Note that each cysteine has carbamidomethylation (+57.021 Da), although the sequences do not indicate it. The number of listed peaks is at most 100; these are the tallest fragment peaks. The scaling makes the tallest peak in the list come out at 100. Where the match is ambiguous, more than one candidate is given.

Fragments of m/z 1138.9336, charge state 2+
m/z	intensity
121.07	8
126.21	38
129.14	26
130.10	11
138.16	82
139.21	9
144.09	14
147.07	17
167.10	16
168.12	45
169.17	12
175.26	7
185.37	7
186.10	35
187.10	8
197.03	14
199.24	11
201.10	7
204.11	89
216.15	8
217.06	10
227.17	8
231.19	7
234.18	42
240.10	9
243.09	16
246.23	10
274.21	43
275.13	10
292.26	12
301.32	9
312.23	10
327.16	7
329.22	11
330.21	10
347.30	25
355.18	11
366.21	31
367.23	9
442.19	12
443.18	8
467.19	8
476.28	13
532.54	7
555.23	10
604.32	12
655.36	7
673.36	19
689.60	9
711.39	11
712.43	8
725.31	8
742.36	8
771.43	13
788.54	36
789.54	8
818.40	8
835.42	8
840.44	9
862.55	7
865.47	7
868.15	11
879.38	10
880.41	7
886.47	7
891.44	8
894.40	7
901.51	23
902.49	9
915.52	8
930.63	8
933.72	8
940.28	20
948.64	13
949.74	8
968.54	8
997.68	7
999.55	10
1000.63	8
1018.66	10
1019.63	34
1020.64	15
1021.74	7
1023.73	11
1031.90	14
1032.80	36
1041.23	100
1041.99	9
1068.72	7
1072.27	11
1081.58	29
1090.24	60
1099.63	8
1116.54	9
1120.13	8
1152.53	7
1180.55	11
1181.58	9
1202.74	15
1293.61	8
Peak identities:
147.07 → y1 +K
234.18 → y2 +S
347.30 → y3 +L
476.28 → y4 +E
604.32 → y5 +Q
771.43 → y6 +S[Phospho]
886.47 → y7 +D
999.55 → y8 +I
186.10 → b2 +AN
301.32 → b3 +D
711.39 → b6 +ES[Phospho]N
840.44 → b7 +E
129.14 → y1-H2O
216.15 → y2-H2O
217.06 → y2-NH3
329.22 → y3-H2O
673.36 → y6-H3PO4
901.51 → y8-H3PO4
1202.74 → y11-H3PO4
997.68 → y17-H3PO4^2
168.12 → b2-H2O
742.36 → b7-H3PO4
879.38 → b8-H3PO4
1180.55 → b11-H3PO4
1293.61 → b12-H3PO4
788.54 → b14-H3PO4^2 or y7-H3PO4
1081.58 → y9-NH3 or b10-H3PO4
1090.24 → prec-H3PO4^2
880.41 → b8-H3PO4 M+1
902.49 → y8-H3PO4 M+1
1181.58 → b11-H3PO4 M+1
Possible identities: {"ANDES[Phospho]NEHSDVIDS[Phospho]QELSK": "65%", "ANDESNEHS[Phospho]DVIDS[Phospho]QELSK": "35%"}
Source protein: Osteopontin (SPP1, P10451) | Location: 250-268 | Taxon: Homo sapiens

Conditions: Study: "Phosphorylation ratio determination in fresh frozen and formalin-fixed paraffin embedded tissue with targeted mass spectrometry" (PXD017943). Species of origin: Homo sapiens. Measurements were performed with Orbitrap Fusion Lumos as the instrument. Expect fragment mass errors of up to 0.5 m/z.